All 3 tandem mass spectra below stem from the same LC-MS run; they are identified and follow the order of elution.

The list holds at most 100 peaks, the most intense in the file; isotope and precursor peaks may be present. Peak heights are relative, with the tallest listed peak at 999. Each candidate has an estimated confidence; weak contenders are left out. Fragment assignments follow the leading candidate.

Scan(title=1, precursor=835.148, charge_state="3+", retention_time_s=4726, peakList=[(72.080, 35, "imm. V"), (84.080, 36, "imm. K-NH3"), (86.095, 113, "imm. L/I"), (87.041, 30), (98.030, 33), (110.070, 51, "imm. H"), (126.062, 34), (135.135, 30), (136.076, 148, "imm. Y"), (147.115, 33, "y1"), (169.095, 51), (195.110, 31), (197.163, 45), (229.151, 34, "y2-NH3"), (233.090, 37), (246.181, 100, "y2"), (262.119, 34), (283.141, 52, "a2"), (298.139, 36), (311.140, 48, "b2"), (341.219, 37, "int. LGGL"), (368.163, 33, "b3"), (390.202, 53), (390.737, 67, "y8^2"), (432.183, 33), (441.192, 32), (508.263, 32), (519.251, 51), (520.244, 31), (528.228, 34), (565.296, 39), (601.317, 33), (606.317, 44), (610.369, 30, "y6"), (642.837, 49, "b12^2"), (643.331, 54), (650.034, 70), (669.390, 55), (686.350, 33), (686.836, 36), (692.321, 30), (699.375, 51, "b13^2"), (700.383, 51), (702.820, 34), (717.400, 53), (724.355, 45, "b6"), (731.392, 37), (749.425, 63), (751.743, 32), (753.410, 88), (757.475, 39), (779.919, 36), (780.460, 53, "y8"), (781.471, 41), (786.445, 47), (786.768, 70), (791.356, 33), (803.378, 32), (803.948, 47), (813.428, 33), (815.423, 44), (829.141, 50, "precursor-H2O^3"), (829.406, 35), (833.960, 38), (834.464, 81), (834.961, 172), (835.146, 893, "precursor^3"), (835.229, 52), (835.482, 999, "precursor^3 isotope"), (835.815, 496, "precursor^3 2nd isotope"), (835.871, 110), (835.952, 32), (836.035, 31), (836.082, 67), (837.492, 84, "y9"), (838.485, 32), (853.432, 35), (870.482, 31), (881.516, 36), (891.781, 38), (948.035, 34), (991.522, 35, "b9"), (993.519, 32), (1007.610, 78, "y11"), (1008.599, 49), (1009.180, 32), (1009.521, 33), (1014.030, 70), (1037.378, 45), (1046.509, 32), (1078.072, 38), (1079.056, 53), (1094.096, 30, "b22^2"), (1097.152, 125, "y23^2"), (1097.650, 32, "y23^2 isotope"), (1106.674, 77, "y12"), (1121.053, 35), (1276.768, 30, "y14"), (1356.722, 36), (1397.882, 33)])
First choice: YFGLDKPGLHVGIVGLGGLGHVAVK (confidence 99%)
Theoretical neutral mass: 2502.4111 Da; Backbone bonds with an ion: 14 of 24; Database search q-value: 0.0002

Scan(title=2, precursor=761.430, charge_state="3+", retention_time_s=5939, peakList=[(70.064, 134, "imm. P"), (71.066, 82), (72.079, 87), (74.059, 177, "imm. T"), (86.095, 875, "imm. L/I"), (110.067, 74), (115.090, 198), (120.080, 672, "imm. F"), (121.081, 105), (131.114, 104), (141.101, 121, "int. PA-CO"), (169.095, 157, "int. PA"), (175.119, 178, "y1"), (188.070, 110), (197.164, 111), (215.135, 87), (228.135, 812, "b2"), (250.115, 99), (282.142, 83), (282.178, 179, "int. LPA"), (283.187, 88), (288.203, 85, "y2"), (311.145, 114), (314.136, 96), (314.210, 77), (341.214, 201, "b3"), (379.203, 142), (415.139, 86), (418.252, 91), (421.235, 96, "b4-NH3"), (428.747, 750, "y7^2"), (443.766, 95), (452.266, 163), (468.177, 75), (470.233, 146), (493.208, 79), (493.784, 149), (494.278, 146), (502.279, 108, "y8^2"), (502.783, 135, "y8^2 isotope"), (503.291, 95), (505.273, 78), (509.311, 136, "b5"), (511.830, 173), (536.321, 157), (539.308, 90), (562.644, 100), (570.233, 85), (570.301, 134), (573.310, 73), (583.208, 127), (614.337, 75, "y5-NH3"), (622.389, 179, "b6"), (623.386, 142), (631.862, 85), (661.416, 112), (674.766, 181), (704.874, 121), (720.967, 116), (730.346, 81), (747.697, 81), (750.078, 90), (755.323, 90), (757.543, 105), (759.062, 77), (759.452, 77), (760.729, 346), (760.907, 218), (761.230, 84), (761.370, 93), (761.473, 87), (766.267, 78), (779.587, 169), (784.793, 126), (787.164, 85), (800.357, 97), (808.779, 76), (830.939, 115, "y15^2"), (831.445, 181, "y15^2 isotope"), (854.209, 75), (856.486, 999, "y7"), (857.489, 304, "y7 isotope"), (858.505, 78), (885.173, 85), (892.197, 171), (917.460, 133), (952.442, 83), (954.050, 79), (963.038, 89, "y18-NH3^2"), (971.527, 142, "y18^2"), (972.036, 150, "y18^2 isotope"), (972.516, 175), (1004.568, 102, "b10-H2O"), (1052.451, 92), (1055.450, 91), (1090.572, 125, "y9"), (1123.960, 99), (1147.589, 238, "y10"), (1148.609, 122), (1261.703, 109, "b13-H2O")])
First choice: LNLPALPTTTIGSFPQTLELR (confidence 99%)
Theoretical neutral mass: 2281.2682 Da; Backbone bonds with an ion: 10 of 20; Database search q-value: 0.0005

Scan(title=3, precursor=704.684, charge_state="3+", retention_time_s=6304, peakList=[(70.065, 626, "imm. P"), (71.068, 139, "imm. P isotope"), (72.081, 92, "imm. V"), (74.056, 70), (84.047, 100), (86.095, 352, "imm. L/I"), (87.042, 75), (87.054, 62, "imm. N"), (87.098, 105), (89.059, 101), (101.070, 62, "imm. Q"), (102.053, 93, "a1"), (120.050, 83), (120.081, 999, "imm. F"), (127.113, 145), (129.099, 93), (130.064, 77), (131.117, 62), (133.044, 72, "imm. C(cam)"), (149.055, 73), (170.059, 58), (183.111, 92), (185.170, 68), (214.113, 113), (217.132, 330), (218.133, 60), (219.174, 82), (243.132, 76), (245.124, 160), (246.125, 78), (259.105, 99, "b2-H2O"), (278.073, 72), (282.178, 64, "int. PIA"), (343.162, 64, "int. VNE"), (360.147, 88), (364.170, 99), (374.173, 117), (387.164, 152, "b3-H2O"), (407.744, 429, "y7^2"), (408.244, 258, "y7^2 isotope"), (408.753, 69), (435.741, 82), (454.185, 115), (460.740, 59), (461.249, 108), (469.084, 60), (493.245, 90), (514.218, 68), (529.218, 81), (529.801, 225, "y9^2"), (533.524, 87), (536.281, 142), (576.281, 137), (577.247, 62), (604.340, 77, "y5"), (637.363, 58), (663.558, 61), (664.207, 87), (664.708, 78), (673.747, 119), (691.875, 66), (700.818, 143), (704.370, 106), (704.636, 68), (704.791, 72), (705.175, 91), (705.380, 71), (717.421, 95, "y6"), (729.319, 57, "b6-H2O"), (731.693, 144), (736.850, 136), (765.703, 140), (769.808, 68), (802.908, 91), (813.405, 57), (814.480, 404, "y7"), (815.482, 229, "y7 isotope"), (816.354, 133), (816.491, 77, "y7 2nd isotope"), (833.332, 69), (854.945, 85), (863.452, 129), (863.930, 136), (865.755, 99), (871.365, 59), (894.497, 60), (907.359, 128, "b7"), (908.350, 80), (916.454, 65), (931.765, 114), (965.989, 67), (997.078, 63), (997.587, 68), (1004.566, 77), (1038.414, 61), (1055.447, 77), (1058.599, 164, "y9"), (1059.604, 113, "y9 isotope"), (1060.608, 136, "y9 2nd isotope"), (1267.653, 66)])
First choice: EFQVNEC(cam)FPFPIALSWK (confidence 90%)
Theoretical neutral mass: 2111.0186 Da; Backbone bonds with an ion: 5 of 16; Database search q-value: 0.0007; Source protein: Heat shock 70 kDa protein 15 (L484_026175, W9R6E1)

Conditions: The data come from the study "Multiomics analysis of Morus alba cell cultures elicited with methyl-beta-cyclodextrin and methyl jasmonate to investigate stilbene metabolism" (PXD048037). The sample derives from Morus alba. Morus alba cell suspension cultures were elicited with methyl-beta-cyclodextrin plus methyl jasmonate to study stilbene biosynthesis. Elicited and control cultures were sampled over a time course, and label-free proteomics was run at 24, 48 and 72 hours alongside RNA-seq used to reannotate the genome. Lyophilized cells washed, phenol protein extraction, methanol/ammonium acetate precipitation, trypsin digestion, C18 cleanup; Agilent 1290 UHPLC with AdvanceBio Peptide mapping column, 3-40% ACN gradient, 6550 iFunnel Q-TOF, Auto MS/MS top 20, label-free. Recorded for this sample: material: suspension culture cells; extract: total protein, phenol extraction, tryptic digest; time: 72 h. The enzyme used for digestion was trypsin. Spectra from 6550 iFunnel Q-TOF LC/MS, fragmentation method CID.